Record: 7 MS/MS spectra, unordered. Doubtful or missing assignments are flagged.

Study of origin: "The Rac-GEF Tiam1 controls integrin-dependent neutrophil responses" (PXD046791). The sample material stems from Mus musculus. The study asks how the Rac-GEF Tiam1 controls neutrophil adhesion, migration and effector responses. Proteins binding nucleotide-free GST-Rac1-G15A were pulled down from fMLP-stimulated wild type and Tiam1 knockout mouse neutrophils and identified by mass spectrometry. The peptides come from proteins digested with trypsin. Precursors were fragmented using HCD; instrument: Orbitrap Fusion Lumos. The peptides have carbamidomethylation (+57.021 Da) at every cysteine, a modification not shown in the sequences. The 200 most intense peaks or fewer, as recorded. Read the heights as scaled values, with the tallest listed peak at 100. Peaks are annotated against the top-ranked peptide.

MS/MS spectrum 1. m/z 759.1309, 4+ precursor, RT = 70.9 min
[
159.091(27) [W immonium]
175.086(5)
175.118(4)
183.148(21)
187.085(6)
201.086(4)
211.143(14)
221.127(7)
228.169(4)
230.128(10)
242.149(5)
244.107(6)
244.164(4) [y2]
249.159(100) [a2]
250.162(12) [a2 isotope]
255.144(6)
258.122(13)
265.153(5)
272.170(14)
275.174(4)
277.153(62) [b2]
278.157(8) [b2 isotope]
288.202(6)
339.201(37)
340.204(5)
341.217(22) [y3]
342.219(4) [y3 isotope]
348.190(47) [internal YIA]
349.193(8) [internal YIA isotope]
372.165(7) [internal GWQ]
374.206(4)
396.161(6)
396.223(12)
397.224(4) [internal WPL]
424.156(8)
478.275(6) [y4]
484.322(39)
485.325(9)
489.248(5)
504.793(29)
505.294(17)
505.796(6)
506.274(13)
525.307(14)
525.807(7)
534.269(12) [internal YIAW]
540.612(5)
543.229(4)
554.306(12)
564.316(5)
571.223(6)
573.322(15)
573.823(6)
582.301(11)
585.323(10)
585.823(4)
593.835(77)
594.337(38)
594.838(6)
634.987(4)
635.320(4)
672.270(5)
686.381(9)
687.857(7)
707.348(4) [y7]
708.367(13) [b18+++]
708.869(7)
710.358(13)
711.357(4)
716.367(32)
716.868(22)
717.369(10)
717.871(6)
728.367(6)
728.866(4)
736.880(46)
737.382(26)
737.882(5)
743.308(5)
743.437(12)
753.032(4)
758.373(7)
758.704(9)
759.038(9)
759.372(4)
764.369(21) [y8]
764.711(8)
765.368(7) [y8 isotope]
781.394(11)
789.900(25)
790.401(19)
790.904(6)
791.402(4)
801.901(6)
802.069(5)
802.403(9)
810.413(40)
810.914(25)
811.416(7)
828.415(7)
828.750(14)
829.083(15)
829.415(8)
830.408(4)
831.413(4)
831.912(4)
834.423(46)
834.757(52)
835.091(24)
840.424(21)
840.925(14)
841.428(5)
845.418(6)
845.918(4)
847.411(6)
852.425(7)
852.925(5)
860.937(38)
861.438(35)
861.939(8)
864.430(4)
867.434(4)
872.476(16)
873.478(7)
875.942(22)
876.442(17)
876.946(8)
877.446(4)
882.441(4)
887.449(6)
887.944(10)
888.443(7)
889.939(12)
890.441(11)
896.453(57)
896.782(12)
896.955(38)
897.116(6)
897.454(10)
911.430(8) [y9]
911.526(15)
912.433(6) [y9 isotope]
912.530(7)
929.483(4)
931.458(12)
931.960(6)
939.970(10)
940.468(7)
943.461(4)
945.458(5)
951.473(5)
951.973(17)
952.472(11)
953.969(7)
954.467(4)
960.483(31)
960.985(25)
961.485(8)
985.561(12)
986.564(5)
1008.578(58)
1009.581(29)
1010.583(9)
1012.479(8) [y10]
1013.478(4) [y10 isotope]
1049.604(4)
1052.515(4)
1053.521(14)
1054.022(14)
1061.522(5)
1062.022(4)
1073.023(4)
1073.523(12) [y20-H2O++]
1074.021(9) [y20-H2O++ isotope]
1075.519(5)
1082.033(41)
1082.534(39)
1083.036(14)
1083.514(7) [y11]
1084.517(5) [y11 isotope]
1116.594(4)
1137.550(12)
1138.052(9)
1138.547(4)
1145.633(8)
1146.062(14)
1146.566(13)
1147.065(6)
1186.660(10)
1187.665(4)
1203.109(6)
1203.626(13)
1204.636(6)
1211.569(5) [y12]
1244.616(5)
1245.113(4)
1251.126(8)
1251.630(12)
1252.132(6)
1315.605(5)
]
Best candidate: YLKSSKYIAWPLQ[+0.9840]GWQATFGGGDHPPK
How sure: 0.55
Close rivals: YLKSSKYIAWPLQGWQATFGGGDHPPK via the M+1 peak - 0.15; YLKSSKYIAWPLQGWQ[+0.9840]ATFGGGDHPPK - 0.10; another sequence or form - 0.20
Either deamidation, or the instrument picked a heavier isotope.

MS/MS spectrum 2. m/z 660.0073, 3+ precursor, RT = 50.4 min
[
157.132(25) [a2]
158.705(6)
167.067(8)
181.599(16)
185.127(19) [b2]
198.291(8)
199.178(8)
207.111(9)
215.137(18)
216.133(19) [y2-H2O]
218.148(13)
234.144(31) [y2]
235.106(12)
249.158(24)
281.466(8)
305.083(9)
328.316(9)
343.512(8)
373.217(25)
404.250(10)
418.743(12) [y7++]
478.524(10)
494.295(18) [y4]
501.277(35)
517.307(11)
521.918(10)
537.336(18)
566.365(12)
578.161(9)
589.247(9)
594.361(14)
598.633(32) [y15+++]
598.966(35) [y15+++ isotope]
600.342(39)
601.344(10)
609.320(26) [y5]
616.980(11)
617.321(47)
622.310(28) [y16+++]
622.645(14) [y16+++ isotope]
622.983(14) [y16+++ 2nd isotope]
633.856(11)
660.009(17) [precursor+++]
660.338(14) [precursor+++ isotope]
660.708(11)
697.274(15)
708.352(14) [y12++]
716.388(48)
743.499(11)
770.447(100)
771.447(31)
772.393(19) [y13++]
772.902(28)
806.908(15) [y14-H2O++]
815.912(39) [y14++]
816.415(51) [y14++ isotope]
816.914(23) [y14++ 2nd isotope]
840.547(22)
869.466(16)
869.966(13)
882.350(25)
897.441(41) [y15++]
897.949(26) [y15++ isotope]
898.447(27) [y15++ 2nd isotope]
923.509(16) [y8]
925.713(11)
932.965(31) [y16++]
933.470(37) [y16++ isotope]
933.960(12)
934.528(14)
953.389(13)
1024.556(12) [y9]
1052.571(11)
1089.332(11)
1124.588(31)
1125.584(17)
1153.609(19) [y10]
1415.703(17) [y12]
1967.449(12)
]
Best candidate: IAYSKDFETSKVDFLSK
How sure: 0.75
Close rivals: another sequence or form - 0.25

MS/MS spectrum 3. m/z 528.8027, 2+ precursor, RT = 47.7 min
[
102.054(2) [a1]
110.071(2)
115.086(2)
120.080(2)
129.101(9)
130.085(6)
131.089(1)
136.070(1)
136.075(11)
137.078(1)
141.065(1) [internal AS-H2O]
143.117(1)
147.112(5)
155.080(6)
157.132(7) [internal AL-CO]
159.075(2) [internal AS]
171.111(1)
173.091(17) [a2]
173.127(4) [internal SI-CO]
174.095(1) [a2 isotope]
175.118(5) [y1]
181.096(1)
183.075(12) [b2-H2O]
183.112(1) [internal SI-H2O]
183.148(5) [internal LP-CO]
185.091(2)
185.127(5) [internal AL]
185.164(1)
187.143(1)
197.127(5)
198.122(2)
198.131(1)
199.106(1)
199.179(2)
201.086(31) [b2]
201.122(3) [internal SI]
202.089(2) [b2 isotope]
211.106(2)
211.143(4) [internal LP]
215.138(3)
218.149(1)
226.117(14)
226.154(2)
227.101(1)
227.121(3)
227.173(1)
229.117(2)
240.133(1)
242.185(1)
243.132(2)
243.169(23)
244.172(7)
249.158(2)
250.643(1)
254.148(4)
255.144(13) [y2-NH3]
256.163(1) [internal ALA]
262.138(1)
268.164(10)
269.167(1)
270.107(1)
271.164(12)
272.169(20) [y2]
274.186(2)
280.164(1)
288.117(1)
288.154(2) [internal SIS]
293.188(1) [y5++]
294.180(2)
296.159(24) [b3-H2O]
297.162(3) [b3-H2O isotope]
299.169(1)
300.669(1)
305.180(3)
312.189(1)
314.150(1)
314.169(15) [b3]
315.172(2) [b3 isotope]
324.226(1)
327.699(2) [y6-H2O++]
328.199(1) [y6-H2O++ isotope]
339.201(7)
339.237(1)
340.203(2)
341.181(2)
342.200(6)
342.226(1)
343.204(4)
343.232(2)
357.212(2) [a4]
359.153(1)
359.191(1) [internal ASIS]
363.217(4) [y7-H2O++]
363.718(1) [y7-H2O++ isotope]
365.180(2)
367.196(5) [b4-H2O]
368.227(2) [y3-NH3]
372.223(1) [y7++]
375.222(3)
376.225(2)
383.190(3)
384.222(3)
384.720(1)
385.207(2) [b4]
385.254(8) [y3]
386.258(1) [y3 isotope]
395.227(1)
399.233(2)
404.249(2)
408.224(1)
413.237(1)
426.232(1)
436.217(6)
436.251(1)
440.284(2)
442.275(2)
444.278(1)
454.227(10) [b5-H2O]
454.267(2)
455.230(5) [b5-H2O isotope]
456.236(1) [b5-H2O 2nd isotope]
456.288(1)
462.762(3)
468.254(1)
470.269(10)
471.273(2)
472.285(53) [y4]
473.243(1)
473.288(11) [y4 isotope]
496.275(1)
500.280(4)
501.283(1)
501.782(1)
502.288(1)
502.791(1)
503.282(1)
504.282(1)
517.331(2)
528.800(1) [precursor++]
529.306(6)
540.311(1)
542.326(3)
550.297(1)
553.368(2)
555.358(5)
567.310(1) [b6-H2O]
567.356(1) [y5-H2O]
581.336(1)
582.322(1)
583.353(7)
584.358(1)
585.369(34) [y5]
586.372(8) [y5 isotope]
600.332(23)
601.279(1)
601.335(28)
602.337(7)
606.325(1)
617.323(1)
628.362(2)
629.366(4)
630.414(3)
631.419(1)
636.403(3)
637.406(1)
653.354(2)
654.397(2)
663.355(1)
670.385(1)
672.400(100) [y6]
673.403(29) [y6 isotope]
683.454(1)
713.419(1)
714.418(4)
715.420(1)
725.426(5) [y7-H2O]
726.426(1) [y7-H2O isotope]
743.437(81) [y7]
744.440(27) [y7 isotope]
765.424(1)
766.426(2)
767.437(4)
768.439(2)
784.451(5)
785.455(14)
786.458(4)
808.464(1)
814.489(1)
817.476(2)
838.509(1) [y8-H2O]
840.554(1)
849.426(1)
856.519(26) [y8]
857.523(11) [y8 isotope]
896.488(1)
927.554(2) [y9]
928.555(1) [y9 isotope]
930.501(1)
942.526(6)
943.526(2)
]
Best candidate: Q[+0.9840]ALASISLPR
How sure: 0.99
Precursor error: -6.3 ppm
Intensity explained: 59%
Bonds covered: 9 of 9
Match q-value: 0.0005

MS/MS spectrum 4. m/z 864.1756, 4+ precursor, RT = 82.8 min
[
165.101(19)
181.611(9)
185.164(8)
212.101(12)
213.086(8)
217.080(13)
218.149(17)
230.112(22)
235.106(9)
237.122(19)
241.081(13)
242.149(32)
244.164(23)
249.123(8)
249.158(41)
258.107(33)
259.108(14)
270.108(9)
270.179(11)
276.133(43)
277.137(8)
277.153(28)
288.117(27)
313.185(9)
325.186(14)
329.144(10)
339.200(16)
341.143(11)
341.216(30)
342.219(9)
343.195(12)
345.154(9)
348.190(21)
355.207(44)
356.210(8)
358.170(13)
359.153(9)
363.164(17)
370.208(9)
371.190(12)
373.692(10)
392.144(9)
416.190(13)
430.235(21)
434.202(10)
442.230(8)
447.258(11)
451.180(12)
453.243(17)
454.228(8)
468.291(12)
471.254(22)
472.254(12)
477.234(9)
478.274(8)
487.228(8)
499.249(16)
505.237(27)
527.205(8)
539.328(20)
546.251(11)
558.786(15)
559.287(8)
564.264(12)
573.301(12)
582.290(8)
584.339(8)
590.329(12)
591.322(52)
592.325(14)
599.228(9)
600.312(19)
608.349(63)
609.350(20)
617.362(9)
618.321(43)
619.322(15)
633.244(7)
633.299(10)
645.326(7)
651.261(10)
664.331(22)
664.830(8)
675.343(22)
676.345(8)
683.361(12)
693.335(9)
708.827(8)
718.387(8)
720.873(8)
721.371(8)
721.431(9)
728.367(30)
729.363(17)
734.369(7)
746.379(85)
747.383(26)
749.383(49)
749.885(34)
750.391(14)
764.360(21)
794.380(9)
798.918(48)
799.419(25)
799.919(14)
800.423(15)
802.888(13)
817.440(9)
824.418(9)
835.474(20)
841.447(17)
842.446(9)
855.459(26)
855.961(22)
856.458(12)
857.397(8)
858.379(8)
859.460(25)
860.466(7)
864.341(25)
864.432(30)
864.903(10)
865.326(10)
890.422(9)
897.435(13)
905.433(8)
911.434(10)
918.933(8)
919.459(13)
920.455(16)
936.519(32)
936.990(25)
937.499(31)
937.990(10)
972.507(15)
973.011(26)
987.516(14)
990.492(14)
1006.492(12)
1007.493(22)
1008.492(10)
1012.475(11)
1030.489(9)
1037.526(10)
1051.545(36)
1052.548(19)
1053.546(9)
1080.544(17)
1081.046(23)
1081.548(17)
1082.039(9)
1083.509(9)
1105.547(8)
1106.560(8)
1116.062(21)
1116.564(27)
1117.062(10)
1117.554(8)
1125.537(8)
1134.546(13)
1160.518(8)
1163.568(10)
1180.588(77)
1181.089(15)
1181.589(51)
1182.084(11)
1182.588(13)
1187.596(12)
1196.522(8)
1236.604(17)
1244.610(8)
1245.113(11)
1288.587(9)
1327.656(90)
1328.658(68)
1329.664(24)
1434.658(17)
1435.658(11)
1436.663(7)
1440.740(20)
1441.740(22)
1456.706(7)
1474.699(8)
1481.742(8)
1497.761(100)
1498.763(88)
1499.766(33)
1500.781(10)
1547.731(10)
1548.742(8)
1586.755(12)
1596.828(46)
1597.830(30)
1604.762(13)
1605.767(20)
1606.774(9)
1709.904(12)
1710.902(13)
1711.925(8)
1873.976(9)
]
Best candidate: none found

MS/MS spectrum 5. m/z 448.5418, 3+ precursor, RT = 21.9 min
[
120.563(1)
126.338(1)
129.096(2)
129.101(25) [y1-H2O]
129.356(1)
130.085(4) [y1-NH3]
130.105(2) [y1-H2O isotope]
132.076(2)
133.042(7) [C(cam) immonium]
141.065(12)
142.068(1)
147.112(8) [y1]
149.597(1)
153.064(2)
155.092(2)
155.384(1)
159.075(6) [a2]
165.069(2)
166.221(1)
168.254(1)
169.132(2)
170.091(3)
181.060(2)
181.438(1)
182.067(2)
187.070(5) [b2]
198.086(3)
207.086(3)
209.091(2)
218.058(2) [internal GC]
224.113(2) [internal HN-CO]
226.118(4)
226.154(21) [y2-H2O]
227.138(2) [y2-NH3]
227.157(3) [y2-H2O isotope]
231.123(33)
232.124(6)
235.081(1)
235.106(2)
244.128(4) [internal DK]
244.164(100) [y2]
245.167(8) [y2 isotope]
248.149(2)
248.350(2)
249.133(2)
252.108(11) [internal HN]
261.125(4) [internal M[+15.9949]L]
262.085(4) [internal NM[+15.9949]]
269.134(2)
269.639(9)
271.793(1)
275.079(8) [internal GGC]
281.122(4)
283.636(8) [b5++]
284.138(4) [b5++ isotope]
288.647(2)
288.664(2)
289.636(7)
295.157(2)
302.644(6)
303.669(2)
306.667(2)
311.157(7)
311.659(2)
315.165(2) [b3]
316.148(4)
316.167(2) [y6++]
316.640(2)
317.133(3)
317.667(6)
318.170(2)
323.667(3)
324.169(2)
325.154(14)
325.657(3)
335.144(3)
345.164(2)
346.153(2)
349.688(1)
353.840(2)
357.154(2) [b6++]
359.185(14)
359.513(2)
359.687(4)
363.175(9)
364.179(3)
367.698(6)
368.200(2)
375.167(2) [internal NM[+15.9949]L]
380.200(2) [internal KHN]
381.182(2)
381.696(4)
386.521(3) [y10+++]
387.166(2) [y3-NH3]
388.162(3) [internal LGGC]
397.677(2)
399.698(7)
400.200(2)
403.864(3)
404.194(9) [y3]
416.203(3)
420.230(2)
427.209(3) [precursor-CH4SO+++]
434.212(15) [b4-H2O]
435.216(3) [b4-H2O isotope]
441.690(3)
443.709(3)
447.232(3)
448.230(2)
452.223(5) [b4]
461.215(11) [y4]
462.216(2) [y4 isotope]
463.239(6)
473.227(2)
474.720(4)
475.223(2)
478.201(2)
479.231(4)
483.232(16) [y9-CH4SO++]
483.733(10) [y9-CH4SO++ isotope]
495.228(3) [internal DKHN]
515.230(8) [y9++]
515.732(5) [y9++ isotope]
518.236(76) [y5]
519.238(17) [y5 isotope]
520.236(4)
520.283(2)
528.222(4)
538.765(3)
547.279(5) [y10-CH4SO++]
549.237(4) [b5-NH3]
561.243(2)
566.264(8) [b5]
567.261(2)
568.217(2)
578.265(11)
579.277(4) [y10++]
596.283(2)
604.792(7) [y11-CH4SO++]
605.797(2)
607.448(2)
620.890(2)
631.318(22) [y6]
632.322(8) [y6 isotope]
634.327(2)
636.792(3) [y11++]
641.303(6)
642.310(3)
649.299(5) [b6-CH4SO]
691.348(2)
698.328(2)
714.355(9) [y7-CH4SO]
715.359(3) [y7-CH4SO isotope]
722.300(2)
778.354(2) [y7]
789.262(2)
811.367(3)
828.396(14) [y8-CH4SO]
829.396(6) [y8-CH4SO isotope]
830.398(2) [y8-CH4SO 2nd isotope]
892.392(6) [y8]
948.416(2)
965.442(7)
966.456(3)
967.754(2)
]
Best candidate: ADKHNM[+15.9949]LGGCPK
How sure: 0.99
Precursor error: -6.4 ppm
Intensity explained: 60%
Bonds covered: 11 of 11
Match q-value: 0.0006

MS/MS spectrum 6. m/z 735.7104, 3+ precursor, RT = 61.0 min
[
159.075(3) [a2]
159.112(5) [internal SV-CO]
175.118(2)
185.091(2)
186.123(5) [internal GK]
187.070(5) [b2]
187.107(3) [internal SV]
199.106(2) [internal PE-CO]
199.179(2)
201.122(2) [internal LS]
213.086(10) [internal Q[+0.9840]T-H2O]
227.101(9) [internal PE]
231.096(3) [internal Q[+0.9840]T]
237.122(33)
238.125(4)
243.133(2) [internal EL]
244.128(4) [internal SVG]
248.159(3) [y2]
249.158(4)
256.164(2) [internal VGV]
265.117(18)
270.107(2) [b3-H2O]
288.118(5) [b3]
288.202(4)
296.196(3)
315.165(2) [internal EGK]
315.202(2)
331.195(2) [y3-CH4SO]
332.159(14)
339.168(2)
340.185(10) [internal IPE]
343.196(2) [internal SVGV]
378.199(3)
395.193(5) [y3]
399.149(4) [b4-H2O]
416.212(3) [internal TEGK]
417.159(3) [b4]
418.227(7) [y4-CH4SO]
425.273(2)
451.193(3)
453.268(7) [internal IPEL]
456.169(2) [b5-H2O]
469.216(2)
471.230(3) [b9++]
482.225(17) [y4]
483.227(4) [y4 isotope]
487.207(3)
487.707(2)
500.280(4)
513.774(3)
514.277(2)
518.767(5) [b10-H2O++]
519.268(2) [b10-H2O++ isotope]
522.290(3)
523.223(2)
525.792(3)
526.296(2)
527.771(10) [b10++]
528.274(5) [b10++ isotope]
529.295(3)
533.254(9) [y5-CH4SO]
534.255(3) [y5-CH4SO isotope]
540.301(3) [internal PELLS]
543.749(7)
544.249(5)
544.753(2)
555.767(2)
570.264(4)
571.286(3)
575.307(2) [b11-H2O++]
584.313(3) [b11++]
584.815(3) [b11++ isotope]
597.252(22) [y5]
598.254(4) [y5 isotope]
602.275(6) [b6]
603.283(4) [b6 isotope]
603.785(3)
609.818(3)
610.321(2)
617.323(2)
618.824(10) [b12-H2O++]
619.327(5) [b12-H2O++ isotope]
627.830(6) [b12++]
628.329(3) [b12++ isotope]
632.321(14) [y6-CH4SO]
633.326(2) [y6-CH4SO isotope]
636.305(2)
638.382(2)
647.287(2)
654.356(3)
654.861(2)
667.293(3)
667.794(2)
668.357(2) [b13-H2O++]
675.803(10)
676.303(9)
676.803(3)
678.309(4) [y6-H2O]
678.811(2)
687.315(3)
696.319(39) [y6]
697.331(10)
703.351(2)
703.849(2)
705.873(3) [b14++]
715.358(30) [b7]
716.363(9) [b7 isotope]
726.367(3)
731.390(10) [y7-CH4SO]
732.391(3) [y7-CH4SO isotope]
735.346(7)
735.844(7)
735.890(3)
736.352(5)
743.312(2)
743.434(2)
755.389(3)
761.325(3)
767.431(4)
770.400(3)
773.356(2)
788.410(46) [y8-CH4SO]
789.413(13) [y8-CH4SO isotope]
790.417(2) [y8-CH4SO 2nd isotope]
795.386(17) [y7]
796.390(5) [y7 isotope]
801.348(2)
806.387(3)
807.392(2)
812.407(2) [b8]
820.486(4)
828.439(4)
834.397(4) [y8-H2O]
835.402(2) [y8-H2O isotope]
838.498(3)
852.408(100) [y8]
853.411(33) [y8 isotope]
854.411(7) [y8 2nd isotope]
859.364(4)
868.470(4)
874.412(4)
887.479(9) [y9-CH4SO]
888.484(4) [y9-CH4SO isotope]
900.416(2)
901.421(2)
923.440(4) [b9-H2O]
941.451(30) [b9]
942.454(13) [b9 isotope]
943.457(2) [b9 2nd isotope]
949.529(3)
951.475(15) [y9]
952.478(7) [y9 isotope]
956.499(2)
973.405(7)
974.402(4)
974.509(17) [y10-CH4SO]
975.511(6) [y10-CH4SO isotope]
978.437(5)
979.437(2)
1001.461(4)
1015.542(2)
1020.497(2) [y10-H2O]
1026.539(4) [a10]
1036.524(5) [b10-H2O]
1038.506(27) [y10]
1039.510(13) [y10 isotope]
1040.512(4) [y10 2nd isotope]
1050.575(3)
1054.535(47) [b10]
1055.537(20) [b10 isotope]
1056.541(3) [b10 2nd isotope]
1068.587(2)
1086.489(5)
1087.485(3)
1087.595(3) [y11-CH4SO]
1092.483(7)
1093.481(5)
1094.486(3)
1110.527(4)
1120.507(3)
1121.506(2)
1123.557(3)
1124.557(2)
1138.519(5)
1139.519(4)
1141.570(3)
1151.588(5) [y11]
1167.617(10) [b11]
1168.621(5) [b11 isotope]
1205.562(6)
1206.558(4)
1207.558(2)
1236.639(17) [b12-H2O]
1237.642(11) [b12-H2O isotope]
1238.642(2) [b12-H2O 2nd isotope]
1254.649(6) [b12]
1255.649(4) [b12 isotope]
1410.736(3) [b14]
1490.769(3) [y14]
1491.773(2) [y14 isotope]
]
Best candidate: GQ[+0.9840]TEGKIPELLSVGVVDSM[+15.9949]TK
How sure: 0.98
Precursor error: -6.9 ppm
Intensity explained: 70%
Bonds covered: 17 of 20
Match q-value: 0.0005

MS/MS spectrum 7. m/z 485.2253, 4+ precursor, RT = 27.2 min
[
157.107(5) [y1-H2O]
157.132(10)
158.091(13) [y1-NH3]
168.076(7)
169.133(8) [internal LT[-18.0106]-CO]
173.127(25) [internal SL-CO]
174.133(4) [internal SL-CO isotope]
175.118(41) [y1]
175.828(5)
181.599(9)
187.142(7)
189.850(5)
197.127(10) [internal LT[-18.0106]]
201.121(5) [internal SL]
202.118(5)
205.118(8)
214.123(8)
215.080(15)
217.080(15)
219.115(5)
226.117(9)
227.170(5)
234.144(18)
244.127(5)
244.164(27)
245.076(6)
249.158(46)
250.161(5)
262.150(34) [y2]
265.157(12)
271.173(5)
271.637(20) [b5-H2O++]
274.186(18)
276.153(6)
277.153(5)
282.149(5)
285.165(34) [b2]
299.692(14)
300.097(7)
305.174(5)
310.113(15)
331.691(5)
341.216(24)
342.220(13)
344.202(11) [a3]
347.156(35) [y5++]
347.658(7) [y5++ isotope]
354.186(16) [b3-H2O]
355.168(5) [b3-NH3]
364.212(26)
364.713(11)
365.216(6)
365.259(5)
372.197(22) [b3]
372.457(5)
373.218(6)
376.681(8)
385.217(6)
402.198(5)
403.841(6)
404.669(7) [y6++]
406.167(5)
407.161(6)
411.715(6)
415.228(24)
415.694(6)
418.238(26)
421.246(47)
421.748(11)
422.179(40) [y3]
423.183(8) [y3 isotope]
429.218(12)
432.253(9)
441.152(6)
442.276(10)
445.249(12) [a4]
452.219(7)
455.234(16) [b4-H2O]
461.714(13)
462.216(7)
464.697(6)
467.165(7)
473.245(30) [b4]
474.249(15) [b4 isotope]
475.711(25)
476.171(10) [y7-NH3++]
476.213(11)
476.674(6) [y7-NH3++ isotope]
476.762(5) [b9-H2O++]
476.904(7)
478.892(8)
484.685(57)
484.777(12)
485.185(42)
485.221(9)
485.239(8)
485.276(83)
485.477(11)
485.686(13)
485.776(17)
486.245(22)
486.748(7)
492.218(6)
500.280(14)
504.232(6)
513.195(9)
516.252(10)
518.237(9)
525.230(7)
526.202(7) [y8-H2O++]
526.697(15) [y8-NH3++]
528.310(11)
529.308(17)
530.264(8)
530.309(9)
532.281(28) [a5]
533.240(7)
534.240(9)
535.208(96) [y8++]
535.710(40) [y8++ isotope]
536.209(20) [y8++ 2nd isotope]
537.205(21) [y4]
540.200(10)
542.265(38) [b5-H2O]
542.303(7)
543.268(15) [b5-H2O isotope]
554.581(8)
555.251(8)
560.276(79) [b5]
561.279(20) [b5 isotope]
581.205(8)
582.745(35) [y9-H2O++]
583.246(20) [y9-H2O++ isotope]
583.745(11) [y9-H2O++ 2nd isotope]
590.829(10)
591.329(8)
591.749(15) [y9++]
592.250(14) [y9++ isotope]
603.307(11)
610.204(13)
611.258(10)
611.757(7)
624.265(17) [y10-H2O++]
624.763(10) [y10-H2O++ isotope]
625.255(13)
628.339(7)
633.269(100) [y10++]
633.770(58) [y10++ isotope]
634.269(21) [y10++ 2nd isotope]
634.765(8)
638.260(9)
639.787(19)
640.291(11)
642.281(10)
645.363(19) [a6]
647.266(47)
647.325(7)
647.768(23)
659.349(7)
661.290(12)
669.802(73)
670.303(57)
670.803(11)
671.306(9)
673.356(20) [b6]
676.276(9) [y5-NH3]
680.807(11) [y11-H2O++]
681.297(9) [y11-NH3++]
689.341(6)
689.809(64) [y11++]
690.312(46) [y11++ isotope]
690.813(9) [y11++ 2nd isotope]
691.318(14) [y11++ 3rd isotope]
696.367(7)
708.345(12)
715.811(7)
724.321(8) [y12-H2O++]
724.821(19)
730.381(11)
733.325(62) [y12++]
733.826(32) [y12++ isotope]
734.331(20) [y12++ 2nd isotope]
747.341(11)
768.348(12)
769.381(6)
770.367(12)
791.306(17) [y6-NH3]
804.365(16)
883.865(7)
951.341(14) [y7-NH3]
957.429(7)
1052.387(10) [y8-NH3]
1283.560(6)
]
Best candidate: RQSTSLT[-18.0106]LTCDRDCSR
How sure: 0.80
Close rivals: RQSTSLTLT[-18.0106]CDRDCSR - 0.05; another sequence or form - 0.15
The site of the modification is ambiguous.